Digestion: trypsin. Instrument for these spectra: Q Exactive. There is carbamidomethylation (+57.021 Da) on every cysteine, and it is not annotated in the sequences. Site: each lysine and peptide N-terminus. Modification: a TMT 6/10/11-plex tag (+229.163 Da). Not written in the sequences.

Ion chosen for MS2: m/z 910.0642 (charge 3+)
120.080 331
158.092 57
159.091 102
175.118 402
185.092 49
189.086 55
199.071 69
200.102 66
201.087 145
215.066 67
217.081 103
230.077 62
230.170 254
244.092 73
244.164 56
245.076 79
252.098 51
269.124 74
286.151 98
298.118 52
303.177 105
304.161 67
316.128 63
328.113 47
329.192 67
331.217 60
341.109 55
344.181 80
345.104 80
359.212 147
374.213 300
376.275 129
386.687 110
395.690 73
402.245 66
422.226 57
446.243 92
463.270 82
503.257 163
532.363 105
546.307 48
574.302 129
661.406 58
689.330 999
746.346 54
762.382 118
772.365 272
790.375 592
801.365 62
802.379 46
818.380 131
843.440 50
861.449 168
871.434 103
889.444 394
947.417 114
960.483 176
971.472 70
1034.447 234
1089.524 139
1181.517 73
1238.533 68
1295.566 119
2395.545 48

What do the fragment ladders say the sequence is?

With m/z 910.0642 and charge 3+, the precursor has a neutral mass of 2727.171 Da.

y series read C-terminus first; origin at water plus a proton (19.018):
y1 175.118: +156.100 = R
y2 303.177: +128.059 = Q
y3 374.213: +71.036 = A
y4 503.257: +129.044 = E
y6 818.380: +315.123 = a gap (could be E + W, in either order)
y7 947.417: +129.037 = E
y8 1034.447: +87.030 = S
y9 1181.517: +147.070 = F
y10 1238.533: +57.016 = G
y11 1295.566: +57.033 = G
Subtracting the last y ion from MH+: 1432.61 = residues left unassigned

b ladder, read from the N-terminal end, beginning with a proton (1.007):
b1 359.212: +358.205 = E with the terminal +229.16
b2 446.243: +87.031 = S
b3 574.302: +128.059 = Q
b4 689.330: +115.028 = D
b5 790.375: +101.045 = T
b6 889.444: +99.069 = V
b7 960.483: +71.039 = A
b8 1089.524: +129.041 = E

From b 1089.524, y 1295.566 and the neutral mass: 344.10 = residues left unassigned

Result: ESQDTVAE<gap 344.10>GGFSE<gap 315.123>EAQR, incomplete where a mass is shown.

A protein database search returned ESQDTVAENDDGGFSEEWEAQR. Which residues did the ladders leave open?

344.10 Da is NDD, whose residues add up to 344.097.
315.123 Da is EW, whose residues add up to 315.122.
The peptide's calculated mass is 2727.174 Da.

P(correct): 0.99
Ions assigned: [(120.080, "imm. F"), (158.092, "y(1)-NH3"), (159.091, "imm. W"), (175.118, "y(1)"), (189.086, "int. DT-CO"), (199.071, "int. DT-H2O"), (200.102, "int. AQ"), (201.087, "int. AE"), (217.081, "int. DT"), (230.077, "int. ND"), (230.170, "tag ion"), (244.092, "int. QD"), (286.151, "y(2)-NH3"), (298.118, "int. EW-H2O"), (303.177, "y(2)"), (316.128, "int. EW"), (331.217, "a(1)"), (345.104, "int. NDD"), (359.212, "b(1)"), (374.213, "y(3)"), (446.243, "b(2)"), (503.257, "y(4)"), (546.307, "a(3)"), (574.302, "b(3)"), (689.330, "b(4)"), (762.382, "a(5)"), (772.365, "b(5)-H2O"), (790.375, "b(5)"), (818.380, "y(6)"), (861.449, "a(6)"), (871.434, "b(6)-H2O"), (889.444, "b(6)"), (947.417, "y(7)"), (960.483, "b(7)"), (1034.447, "y(8)"), (1089.524, "b(8)"), (1181.517, "y(9)"), (1238.533, "y(10)"), (1295.566, "y(11)")]